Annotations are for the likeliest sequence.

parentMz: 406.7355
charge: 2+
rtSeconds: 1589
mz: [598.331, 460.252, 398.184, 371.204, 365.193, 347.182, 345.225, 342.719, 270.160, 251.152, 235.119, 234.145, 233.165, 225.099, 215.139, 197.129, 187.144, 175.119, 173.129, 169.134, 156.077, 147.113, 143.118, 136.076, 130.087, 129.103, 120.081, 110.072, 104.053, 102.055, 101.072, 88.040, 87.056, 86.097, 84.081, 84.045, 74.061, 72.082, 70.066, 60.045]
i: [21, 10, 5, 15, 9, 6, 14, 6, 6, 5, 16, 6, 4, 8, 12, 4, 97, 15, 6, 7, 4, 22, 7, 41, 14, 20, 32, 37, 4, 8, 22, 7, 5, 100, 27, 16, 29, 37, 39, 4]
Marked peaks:
immonium S 60.045
a1 74.061
immonium K-NH3 84.081
immonium L/I 86.097
immonium N 87.056
immonium H 110.072
y1-H2O 129.103
y1-NH3 130.087
y1 147.113
a2 187.144
b2-H2O 197.129
b2 215.139
int(HS) 225.099
y2 234.145
int(LH) 251.152
int(NLH) 365.193
y3 371.204
y5 598.331
Suggested sequence: TINLHSK (highly likely)
Chemical formula: C35H61N11O11 | Explained intensity: 58% | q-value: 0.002 | Observed mass: 811.456 Da | Cleavage: one end was not made by the enzyme | Stretches of unproven order: T1-I2, N3-L4

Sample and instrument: Proteins were subjected to digestion with trypsin. The fragmentation method was HCD.